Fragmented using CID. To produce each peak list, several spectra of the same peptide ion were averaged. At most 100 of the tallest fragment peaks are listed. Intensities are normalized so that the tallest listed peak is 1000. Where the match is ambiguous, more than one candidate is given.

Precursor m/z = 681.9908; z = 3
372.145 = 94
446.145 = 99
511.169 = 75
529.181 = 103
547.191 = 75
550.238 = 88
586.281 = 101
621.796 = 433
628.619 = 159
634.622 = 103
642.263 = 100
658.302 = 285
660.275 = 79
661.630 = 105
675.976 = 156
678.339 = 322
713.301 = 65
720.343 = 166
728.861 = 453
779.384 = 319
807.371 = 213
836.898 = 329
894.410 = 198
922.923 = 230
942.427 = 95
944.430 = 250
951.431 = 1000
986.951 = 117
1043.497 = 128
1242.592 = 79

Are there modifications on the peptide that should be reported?
No, nothing to report.

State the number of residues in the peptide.
It has 21 residues.

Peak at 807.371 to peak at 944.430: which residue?
Measured gap 137.059 versus residue mass 137.059: a match to histidine (H).

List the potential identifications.
AAGGDDTTIAQVHSGIDSSNK
Match confidence: 99%

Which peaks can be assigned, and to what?
ion	m/z
y19²⁺	951.43
y14²⁺	728.86
y12²⁺	621.80
y16²⁺	836.90
y13²⁺	678.34
y15²⁺	779.38
y20³⁺	658.30
y9	944.43
y18²⁺	922.92
y8	807.37
y17²⁺	894.41
y7	720.34
prec-H2O³⁺	675.98
y10	1043.50
y20²⁺	986.95
y19³⁺	634.62
y11²⁺	586.28
y19-H2O²⁺	942.43
b5	372.15
y5	550.24
y12	1242.59